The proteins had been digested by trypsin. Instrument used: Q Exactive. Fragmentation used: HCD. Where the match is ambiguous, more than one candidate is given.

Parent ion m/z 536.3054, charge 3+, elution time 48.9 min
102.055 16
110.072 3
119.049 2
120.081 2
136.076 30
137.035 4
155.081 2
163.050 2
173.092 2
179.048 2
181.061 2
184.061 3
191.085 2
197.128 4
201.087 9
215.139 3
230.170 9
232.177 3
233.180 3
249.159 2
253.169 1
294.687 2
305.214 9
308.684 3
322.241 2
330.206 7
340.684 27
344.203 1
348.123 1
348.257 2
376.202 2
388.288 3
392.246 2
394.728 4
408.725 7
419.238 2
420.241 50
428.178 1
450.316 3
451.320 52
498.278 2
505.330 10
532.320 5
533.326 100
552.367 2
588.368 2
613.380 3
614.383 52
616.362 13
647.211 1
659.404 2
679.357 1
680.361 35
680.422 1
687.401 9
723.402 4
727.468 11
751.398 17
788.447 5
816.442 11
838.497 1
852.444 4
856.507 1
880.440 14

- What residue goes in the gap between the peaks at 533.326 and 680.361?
  Gap 147.035: methionine (M) with oxidation, residue mass 147.035.

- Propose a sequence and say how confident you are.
  [TMTpro]-DIM[Oxidation]AEIYK[TMTpro]
Chance of being right: 99%

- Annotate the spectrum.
  533.326: b2, 614.383: y2, 451.320: y1, 420.241: b1, 680.361: b3, 136.076: Imm-Y, 751.398: b4, 102.055: Imm-E, 880.440: b5, 616.362: b3-CH4SO, 816.442: b5-CH4SO, 727.468: y3, 505.330: a2, 201.087: int AE, 305.214: tag ion, 687.401: b4-CH4SO, 723.402: a4, 852.444: a5, 173.092: int AE-CO, 392.246: a1, 838.497: y4-H2O, 348.123: int M[Oxidation]AE, 856.507: y4

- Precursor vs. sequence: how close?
  The expected m/z is 536.3051, making the error +0.6 ppm.

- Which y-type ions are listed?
  y1, y2, y3 and y4.

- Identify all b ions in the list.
  b1, b2, b3, b4 and b5.

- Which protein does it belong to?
  Cathepsin B (CTSB, P07858), residues 238 to 245.